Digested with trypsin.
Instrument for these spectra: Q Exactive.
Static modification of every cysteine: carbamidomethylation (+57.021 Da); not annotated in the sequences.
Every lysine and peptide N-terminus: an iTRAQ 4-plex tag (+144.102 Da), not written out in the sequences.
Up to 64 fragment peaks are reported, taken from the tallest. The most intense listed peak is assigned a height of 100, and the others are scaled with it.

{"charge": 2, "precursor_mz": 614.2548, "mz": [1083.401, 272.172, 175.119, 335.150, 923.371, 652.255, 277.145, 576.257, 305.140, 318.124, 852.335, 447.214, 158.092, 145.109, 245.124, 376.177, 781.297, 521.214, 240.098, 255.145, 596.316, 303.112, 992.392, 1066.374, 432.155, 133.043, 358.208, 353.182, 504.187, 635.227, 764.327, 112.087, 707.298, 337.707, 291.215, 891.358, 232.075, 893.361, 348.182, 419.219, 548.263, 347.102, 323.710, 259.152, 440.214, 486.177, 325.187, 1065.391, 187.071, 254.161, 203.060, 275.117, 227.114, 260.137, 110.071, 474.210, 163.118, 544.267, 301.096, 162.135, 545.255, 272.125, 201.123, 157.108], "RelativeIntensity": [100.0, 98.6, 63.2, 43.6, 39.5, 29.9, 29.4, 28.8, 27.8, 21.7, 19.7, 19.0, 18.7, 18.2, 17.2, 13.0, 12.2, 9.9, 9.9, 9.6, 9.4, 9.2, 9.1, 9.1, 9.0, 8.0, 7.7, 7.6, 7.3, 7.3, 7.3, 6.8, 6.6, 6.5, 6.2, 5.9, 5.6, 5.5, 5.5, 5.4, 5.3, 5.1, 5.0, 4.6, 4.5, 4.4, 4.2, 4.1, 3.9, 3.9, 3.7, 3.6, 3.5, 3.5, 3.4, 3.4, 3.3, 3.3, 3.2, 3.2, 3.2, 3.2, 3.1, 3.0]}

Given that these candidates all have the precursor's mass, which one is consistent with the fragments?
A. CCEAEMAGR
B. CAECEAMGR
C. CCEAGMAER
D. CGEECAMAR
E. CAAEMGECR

Candidate E. Match counts for b and y ions: 3 for A, 5 for B, 3 for C, 3 for D and 13 for E.

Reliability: near certain, 99%
Peaks accounted for:
112.087 imm(R-NH3)
133.043 imm(C(cam))
145.109 whole tag
157.108 y1-H2O
158.092 y1-NH3
175.119 y1
187.071 int GE
272.125 int AAE
277.145 a1
305.140 b1
318.124 y2-NH3
335.150 y2
347.102 int GEC
348.182 a2
376.177 b2
419.219 a3
447.214 b3
504.187 y4-NH3
521.214 y4
548.263 a4
576.257 b4
635.227 y5-NH3
652.255 y5
707.298 b5
781.297 y6
852.335 y7
893.361 b7
923.371 y8